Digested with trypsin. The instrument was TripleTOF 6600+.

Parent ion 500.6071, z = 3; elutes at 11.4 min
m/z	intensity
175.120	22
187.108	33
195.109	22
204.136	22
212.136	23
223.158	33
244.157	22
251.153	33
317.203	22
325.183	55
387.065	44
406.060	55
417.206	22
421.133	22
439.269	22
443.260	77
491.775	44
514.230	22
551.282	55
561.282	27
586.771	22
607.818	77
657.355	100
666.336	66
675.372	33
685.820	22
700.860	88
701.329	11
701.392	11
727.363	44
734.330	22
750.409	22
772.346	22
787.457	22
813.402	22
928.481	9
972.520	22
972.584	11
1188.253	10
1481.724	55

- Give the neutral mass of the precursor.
  Mass (neutral) 1498.799 Da, computed as (m/z − 1.00728) × 3.

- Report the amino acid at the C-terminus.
  It is arginine (R).

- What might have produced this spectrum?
  VSVIEESEPKQVR
Confidence in the match: very high

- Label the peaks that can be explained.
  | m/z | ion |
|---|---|
| 175.120 | y1 +R |
| 972.520 | y8 |
| 551.282 | y9(2+) +E |
| 607.818 | y10(2+) +I |
| 700.860 | y12(2+) +SV |
| 187.108 | b2 +VS |
| 657.355 | b6 |
| 750.409 | parent(2+) |

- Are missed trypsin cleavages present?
  After K10; 1 in total.

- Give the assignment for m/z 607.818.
  m/z 607.818 is labelled y10(2+), which refers to the last 10 residues (IEESEPKQVR), charge 2+.